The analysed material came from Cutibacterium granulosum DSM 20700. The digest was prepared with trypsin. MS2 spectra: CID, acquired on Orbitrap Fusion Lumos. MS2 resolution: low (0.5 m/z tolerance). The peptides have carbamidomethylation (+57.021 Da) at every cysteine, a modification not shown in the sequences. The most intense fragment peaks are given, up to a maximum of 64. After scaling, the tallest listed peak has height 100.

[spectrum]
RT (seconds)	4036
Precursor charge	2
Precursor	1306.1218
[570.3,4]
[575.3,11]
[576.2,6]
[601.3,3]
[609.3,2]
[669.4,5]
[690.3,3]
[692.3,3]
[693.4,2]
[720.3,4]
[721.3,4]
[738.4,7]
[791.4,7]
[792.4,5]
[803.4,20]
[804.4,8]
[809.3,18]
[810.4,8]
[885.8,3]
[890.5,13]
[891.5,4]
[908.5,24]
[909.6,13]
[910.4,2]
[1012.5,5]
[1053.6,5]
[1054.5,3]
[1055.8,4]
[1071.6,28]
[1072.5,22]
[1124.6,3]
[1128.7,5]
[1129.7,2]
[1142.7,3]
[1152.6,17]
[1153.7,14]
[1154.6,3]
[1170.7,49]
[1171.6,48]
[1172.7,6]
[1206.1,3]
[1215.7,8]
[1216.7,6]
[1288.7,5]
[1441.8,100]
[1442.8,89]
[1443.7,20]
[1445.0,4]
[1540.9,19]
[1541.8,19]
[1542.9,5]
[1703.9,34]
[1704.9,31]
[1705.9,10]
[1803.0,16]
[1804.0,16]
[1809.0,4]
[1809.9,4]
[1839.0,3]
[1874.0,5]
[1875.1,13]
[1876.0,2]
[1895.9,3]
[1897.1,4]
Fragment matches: {"1441.8": "y13", "1442.8": "y13 iso1", "1170.7": "b10", "1703.9": "y15", "1704.9": "y15 iso1", "1071.6": "b9", "908.5": "b8", "1072.5": "b9 iso1", "803.4": "y7", "1541.8": "y14 iso1", "1540.9": "y14", "809.3": "b7", "1152.6": "b10-H2O", "1804.0": "y16 iso1", "1803.0": "y16", "1153.7": "b10-H2O iso1", "890.5": "b8-H2O", "909.6": "b8 iso1", "575.3": "y5", "810.4": "b7 iso1", "804.4": "y7 iso1", "1215.7": "y11", "791.4": "b7-H2O", "738.4": "b6", "1216.7": "y11 iso1", "1128.7": "y10", "1053.6": "b9-H2O", "1874.0": "y17", "1809.0": "b16", "1809.9": "b16 iso1", "720.3": "b6-H2O", "1055.8": "y19^2", "601.3": "b5", "1054.5": "b9-H2O iso1", "690.3": "y6", "1142.7": "a10", "1129.7": "y10 iso1"}
Peptide: EAWDVHAVYVPESPLDLDAEAER
Certainty: 99%
Alternatives: none found
Mods: none
Calculated mass: 2610.2238 Da
Error: +2.0 ppm
Matched intensity: 78%
Bond coverage: 12 of 22
Organism: Cutibacterium granulosum
Observed mass: 2610.229 Da